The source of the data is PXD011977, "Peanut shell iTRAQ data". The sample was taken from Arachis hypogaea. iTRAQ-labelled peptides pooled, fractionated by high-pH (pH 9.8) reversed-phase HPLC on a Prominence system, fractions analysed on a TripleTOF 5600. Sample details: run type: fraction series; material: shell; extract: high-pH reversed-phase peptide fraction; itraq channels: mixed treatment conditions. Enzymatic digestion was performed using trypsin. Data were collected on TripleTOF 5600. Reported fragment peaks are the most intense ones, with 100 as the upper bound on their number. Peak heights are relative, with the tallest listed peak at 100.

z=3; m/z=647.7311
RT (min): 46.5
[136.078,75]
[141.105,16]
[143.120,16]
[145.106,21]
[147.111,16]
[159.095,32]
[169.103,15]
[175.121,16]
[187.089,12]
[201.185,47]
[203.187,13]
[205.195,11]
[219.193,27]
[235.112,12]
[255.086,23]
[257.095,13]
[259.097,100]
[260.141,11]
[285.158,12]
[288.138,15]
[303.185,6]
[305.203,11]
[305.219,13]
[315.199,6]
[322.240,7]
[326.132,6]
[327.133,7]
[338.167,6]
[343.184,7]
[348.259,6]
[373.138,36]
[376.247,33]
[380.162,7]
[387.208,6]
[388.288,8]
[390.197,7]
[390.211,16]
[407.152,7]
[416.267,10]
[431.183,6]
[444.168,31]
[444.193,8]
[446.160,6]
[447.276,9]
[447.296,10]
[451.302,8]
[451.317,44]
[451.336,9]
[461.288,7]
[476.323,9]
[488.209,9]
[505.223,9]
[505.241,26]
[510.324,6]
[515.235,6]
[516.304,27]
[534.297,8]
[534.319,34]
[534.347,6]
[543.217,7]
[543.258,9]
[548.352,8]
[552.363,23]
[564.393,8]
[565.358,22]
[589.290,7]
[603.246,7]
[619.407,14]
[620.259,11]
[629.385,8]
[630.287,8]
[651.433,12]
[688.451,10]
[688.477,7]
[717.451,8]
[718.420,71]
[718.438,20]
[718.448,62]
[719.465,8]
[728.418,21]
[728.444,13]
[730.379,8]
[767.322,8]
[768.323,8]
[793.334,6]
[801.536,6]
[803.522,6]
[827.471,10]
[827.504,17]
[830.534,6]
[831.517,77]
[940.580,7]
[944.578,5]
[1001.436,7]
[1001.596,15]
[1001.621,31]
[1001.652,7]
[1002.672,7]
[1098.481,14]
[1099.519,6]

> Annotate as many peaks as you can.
{"b6": 831.517, "Y immonium": 136.078, "y1": 451.317, "b3": 534.319, "b1": 376.247, "b8": 1001.621, "b3-H2O": 516.304, "y2": 565.358, "y3": 728.418, "b5": 718.438, "y4": 827.504, "b4-H2O": 629.385, "y5": 940.580, "a1": 348.259, "a6": 803.522}

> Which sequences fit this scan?
[+304.2054]-AASLALLGIVYNK[+304.2054] (prob. 0.99)

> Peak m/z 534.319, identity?
The peak at m/z 534.319 is the ion b3, which here means the first 3 residues (AAS), charge 1+.

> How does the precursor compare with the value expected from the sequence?
We calculate m/z 647.7379, so the error is -10.6 ppm.

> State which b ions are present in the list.
b1, b3, b5, b6 and b8.

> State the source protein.
Aldehyde dehydrogenase 1 (Ahy_B05g074906, A0A444Z013), residues 284 to 296 (not unique: other genes encoding it, 5).